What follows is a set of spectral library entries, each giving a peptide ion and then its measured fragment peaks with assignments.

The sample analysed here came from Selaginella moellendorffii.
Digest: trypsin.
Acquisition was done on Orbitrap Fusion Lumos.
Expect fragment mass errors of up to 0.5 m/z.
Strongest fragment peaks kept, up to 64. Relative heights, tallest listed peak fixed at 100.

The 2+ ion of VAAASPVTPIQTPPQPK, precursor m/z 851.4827
503.4 7 y9^2
566.4 16 y5
652.2 41 y12^2
653.1 13
667.7 9 y6
671.1 8
679.5 14 b8-H2O
695.6 25 y13^2
697.6 10 b8
718.3 9
721.5 7
722.6 10
731.6 8
749.8 12
766.8 16 y15^2
784.6 12
787.6 13
796.9 7
802.1 9 y16^2
808.7 10
811.4 10
813.1 11
814.6 19
815.4 8
816.8 21
819.4 18
820.3 10
821.5 10
822.6 9
824.4 15
825.3 8
826.4 12
828.0 9
830.4 25
831.4 13
832.2 9
832.9 19
833.8 66
834.7 22
835.8 23
838.4 19
839.6 15
840.7 14
842.0 23
842.9 44 parent-H2O^2
844.4 10
877.7 9
915.6 13
958.0 10
1005.8 60 y9
1006.8 25 y9 M+1
1010.3 10
1012.9 10
1106.9 27 y10
1107.9 10 y10 M+1
1118.8 8 b12-H2O
1136.8 23 b12
1182.1 8
1206.9 7
1249.8 10
1303.0 100 y12
1304.0 60 y12 M+1
1390.1 16 y13
1459.1 9 b15
Estimated confidence: 99%